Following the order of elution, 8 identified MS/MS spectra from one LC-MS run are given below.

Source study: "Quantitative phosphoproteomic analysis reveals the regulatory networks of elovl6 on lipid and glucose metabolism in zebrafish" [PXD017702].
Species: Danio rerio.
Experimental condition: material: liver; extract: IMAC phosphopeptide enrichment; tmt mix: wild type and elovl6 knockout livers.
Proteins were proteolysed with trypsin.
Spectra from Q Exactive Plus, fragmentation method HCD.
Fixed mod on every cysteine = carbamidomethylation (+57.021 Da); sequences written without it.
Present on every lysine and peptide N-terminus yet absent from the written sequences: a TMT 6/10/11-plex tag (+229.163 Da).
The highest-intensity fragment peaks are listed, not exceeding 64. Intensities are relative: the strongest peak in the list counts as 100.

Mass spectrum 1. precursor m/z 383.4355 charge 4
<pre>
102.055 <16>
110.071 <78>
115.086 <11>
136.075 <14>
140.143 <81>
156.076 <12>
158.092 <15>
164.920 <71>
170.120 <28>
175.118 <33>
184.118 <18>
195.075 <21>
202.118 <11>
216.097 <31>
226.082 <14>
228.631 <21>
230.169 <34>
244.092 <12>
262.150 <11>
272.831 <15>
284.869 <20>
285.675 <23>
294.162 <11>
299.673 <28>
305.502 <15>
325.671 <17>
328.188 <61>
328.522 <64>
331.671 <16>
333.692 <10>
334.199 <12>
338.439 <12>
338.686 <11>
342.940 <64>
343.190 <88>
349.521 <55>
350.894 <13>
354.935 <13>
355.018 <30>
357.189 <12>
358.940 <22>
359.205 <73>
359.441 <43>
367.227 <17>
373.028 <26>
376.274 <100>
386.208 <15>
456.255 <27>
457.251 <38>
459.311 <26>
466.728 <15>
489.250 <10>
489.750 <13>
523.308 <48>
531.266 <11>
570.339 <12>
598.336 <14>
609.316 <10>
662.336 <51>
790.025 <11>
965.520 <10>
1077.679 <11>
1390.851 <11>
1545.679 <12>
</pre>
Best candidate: HM[Oxidation]TRHS[Phospho]PPSR (confidence 99%)
Modified residues: oxidation on M2 and phosphorylation on S6
Formula: C57[13C]4H101N21[15N]O20PS
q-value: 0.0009
Labelled peaks:
| m/z | ion |
|---|---|
| 175.118 | y1 |
| 262.150 | y2 |
| 359.205 | y3 |
| 456.255 | y4 |
| 228.631 | y4++ |
| 367.227 | b1 |
| 184.118 | b1++ |
| 386.208 | b4++ |
| 158.092 | y1-NH3 |
| 662.336 | y6-H3PO4 |
| 331.671 | y6-H3PO4++ |
| 489.250 | b6-H3PO4++ |
| 358.940 | parent-H3PO4++++ |
| 110.071 | Imm-H |
| 230.169 | cleaved tag |
| 489.750 | b6-H3PO4++ 13C |

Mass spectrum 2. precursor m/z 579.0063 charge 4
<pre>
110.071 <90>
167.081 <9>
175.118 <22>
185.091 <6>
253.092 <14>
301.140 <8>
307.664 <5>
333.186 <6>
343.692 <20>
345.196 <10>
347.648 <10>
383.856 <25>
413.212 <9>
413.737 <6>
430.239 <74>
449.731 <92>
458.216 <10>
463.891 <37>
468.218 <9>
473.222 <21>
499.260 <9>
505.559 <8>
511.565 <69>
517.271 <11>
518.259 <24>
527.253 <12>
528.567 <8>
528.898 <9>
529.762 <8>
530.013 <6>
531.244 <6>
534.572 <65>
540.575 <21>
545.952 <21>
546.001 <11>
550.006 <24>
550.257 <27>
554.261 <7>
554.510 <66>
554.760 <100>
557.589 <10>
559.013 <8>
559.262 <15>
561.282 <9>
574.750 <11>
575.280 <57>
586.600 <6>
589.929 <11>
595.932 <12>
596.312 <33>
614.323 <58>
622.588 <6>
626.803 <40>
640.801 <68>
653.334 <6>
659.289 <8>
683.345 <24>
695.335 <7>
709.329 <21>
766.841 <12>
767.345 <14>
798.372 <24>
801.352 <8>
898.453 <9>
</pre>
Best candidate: DGQRPDHNMHDS[Phospho]PSPASR (confidence 98%)
Modified residues: phosphorylation on S12
Formula: C87[13C]4H143N31[15N]O35PS
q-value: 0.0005
Labelled peaks:
| m/z | ion |
|---|---|
| 175.118 | y1 |
| 333.186 | y3 |
| 430.239 | y4 |
| 517.271 | y5 |
| 614.323 | y6 |
| 307.664 | y6++ |
| 345.196 | b1 |
| 343.692 | b4++ |
| 898.453 | b6 |
| 449.731 | b6++ |
| 518.259 | b7++ |
| 575.280 | b8++ |
| 383.856 | b8+++ |
| 640.801 | b9++ |
| 709.329 | b10++ |
| 473.222 | b10+++ |
| 766.841 | b11++ |
| 511.565 | b11+++ |
| 413.212 | y4-NH3 |
| 499.260 | y5-H2O |
| 596.312 | y6-H2O |
| 683.345 | y7-H3PO4 |
| 798.372 | y8-H3PO4 |
| 468.218 | y9-H3PO4++ |
| 659.289 | y12-H3PO4++ |
| 801.352 | b12-H3PO4++ |
| 554.510 | parent-H3PO4++++ |
| 574.750 | parent-NH3++++ |
| 167.081 | int(PS-H2O) |
| 185.091 | int(PS) |
| 253.092 | int(DH) |
| 110.071 | Imm-H |
| 554.760 | parent-H3PO4++++ 13C |
| 767.345 | b11++ 13C |

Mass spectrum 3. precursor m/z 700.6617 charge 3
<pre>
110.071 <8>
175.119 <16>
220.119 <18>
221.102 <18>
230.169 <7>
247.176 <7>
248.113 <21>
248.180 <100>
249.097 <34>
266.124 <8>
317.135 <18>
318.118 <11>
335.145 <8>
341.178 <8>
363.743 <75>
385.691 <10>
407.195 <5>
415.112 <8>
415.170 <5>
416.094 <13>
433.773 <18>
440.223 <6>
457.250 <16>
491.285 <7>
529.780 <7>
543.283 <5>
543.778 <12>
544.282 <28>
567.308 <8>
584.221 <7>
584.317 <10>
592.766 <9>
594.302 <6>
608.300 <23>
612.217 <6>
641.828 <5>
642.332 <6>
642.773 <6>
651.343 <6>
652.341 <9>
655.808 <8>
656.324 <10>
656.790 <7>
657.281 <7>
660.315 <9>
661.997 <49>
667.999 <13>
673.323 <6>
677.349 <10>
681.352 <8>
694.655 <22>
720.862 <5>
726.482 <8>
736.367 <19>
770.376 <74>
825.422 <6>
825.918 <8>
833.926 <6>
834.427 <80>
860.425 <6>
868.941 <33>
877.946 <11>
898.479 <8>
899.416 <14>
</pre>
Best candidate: QHS[Phospho]PVSQQEPESPGQR (confidence 85%)
Modified residues: phosphorylation on S3
Formula: C81[13C]4H136N26[15N]O33P
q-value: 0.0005
Labelled peaks:
| m/z | ion |
|---|---|
| 175.119 | y1 |
| 457.250 | y4 |
| 544.282 | y5 |
| 673.323 | y6 |
| 770.376 | y7 |
| 385.691 | y7++ |
| 899.416 | y8 |
| 440.223 | y4-NH3 |
| 592.766 | b8-NH3++ |
| 656.790 | b9-H2O++ |
| 657.281 | b9-NH3++ |
| 667.999 | parent-H3PO4+++ |
| 694.655 | parent-H2O+++ |
| 110.071 | Imm-H |
| 230.169 | cleaved tag |

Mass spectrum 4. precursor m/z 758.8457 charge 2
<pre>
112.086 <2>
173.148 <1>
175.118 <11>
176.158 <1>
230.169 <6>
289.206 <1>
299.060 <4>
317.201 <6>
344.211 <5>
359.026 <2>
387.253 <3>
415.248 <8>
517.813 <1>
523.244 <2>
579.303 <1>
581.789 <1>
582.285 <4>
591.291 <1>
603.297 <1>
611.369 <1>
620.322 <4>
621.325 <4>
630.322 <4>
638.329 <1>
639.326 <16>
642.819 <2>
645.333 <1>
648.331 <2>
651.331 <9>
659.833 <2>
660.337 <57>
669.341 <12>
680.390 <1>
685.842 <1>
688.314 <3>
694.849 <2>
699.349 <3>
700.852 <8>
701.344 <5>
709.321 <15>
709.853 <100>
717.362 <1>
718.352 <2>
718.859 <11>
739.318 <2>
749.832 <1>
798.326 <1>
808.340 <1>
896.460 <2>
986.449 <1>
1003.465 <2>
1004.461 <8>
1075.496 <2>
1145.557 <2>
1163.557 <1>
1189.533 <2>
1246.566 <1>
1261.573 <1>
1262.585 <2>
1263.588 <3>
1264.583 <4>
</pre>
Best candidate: NAPVS[Phospho]SESSSSR (confidence 95%)
Modified residues: phosphorylation on S5
Formula: C54[13C]4H99N17[15N]O27P
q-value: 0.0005
Labelled peaks:
| m/z | ion |
|---|---|
| 175.118 | y1 |
| 523.244 | y5 |
| 739.318 | y7 |
| 344.211 | b1 |
| 415.248 | b2 |
| 611.369 | b4 |
| 808.340 | y8-H3PO4 |
| 1004.461 | y10-H3PO4 |
| 1075.496 | y11-H3PO4 |
| 680.390 | b5-H3PO4 |
| 896.460 | b7-H3PO4 |
| 387.253 | a2 |
| 709.853 | parent-H3PO4++ |
| 749.832 | parent-H2O++ |
| 112.086 | Imm-R-NH3 |
| 230.169 | cleaved tag |

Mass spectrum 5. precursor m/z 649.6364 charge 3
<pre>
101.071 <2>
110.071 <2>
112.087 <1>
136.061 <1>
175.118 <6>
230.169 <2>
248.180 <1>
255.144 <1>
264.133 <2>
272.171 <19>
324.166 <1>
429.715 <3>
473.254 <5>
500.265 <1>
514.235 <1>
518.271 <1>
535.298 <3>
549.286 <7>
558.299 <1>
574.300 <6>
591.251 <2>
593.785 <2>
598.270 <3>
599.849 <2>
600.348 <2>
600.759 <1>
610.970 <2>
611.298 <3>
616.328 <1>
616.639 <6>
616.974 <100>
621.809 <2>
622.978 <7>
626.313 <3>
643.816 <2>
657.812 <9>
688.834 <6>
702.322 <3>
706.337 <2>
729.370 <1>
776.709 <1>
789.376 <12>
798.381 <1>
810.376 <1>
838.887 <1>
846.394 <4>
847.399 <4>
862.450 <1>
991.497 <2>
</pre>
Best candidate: AGDNDREGAAQPPS[Phospho]PR (confidence 99%)
Modified residues: phosphorylation on S14
Formula: C73[13C]4H125N25[15N]O31P
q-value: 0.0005
Labelled peaks:
| m/z | ion |
|---|---|
| 175.118 | y1 |
| 272.171 | y2 |
| 473.254 | b3 |
| 702.322 | b5 |
| 429.715 | b6++ |
| 593.785 | b10++ |
| 657.812 | b11++ |
| 706.337 | b12++ |
| 255.144 | y2-NH3 |
| 535.298 | y5-H3PO4 |
| 862.450 | y9-H3PO4 |
| 991.497 | y10-H3PO4 |
| 574.300 | y11-H3PO4++ |
| 688.834 | y13-H3PO4++ |
| 514.235 | b8-NH3++ |
| 789.376 | b14-H3PO4++ |
| 616.974 | parent-H3PO4+++ |
| 101.071 | Imm-Q |
| 112.087 | Imm-R-NH3 |
| 230.169 | cleaved tag |

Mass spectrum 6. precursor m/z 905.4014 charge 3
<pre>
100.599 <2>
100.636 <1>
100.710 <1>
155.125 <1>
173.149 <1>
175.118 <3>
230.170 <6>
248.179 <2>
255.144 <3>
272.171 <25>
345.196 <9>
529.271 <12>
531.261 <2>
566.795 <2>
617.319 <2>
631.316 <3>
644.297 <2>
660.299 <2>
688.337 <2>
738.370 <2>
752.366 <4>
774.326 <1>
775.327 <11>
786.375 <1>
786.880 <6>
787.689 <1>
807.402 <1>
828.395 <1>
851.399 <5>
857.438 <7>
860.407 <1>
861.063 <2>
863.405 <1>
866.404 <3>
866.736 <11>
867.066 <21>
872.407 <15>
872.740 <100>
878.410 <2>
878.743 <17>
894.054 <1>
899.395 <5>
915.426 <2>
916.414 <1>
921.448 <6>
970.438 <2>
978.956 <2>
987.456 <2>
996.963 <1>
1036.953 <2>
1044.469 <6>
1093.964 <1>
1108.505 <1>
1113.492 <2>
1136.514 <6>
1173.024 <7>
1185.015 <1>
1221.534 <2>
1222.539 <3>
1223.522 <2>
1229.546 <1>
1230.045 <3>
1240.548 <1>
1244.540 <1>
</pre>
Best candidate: DGEEDKENQS[Phospho]ESGQNQEPR (confidence 99%)
Modified residues: phosphorylation on S10
Formula: C99[13C]8H171N30[15N]2O48P
Labelled peaks:
| m/z | ion |
|---|---|
| 175.118 | y1 |
| 272.171 | y2 |
| 529.271 | y4 |
| 828.395 | y7 |
| 915.426 | y8 |
| 1044.469 | y9 |
| 970.438 | y14++ |
| 345.196 | b1 |
| 531.261 | b3 |
| 660.299 | b4 |
| 775.327 | b5 |
| 566.795 | b6++ |
| 631.316 | b7++ |
| 688.337 | b8++ |
| 752.366 | b9++ |
| 255.144 | y2-NH3 |
| 1113.492 | y10-H3PO4 |
| 921.448 | y14-H3PO4++ |
| 978.956 | y15-H3PO4++ |
| 1136.514 | y18-H3PO4++ |
| 786.880 | b10-H3PO4++ |
| 851.399 | b11-H3PO4++ |
| 987.456 | b14-H3PO4++ |
| 1108.505 | b16-H3PO4++ |
| 1173.024 | b17-H3PO4++ |
| 872.740 | parent-H3PO4+++ |
| 899.395 | parent-H2O+++ |
| 230.170 | cleaved tag |

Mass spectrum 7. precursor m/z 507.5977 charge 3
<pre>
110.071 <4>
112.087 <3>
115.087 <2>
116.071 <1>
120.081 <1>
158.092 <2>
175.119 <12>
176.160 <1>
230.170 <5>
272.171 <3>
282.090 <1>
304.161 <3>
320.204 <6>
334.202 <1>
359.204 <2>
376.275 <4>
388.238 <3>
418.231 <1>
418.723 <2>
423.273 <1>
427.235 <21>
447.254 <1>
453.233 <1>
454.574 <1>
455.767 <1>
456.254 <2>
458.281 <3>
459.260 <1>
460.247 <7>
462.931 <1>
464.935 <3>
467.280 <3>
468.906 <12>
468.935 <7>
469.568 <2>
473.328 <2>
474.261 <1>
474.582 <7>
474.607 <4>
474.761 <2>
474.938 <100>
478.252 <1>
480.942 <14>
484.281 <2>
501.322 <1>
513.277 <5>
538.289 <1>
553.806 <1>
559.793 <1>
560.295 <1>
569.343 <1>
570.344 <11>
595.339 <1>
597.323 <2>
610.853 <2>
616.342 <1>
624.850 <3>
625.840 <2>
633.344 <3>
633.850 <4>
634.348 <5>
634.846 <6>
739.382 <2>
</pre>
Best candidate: SALS[Phospho]PSRGPPSR (confidence 99%)
Modified residues: phosphorylation on S4
Formula: C58[13C]4H107N19[15N]O22P
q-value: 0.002
Labelled peaks:
| m/z | ion |
|---|---|
| 175.119 | y1 |
| 359.204 | y3 |
| 456.254 | y4 |
| 513.277 | y5 |
| 427.235 | y8++ |
| 388.238 | b2 |
| 501.322 | b3 |
| 158.092 | y1-NH3 |
| 739.382 | y7-NH3 |
| 418.231 | y8-H2O++ |
| 418.723 | y8-NH3++ |
| 553.806 | y11-H3PO4++ |
| 570.344 | b4-H3PO4 |
| 455.767 | b7-H3PO4++ |
| 484.281 | b8-H3PO4++ |
| 624.850 | b11-H3PO4++ |
| 473.328 | a3 |
| 474.938 | parent-H3PO4+++ |
| 112.087 | Imm-R-NH3 |
| 230.170 | cleaved tag |

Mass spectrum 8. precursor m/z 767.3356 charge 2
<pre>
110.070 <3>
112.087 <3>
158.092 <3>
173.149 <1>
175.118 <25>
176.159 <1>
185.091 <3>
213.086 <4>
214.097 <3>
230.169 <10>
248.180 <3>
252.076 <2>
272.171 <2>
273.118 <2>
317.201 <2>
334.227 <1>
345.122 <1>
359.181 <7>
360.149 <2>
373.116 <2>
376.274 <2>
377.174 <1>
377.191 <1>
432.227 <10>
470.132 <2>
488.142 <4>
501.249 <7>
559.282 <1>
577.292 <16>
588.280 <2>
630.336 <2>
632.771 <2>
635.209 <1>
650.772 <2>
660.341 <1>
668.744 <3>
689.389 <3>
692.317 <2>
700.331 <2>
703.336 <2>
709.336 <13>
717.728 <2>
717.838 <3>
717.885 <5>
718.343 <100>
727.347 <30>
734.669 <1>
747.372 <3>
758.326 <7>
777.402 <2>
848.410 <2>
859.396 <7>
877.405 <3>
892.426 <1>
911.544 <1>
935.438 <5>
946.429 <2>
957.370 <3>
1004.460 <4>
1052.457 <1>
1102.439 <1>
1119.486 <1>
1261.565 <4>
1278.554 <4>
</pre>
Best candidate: SDS[Phospho]SGVDSLSDR (confidence 99%)
Modified residues: phosphorylation on S3
Formula: C54[13C]4H98N16[15N]O29P
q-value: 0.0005
Labelled peaks:
| m/z | ion |
|---|---|
| 175.118 | y1 |
| 377.174 | y3 |
| 577.292 | y5 |
| 692.317 | y6 |
| 848.410 | y8 |
| 935.438 | y9 |
| 1102.439 | y10 |
| 317.201 | b1 |
| 432.227 | b2 |
| 957.370 | b7 |
| 158.092 | y1-NH3 |
| 273.118 | y2-NH3 |
| 360.149 | y3-NH3 |
| 559.282 | y5-H2O |
| 1004.460 | y10-H3PO4 |
| 1119.486 | y11-H3PO4 |
| 501.249 | b3-H3PO4 |
| 588.280 | b4-H3PO4 |
| 859.396 | b7-H3PO4 |
| 946.429 | b8-H3PO4 |
| 1261.565 | b11-H3PO4 |
| 718.343 | parent-H3PO4++ |
| 758.326 | parent-H2O++ |
| 112.087 | Imm-R-NH3 |
| 230.169 | cleaved tag |